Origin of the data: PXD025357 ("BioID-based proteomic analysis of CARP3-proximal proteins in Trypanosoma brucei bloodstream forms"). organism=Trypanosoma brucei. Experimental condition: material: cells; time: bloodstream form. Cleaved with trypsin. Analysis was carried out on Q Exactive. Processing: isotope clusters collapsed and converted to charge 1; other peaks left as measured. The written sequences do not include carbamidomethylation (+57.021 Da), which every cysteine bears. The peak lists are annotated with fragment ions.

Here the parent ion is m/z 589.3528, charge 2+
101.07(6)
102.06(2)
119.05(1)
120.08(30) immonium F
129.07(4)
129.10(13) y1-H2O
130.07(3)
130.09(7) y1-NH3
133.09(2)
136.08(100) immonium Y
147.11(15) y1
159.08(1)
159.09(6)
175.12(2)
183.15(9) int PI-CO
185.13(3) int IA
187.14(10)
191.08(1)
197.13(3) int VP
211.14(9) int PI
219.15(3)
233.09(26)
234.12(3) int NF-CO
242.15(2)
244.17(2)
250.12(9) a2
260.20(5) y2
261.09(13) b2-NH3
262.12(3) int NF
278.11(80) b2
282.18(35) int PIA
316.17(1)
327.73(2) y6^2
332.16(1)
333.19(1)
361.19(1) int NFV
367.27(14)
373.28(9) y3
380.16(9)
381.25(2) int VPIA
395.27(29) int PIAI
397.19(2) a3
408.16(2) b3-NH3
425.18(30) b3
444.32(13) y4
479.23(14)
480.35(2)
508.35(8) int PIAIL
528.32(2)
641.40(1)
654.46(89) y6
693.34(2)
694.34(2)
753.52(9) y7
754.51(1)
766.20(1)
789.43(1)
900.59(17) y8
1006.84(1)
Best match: YNFVPIAILK (confidence 0.99)
Calculated monoisotopic mass: 1176.6907 Da
Share of listed intensity explained: 81%
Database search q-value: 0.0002
Source protein: Replication protein A subunit (Tb11.01.0870, Q384B5)
Organism: Trypanosoma brucei
Neutral mass: 1176.691 Da
Residues whose order the peaks leave open: Y1-N2, P5-I6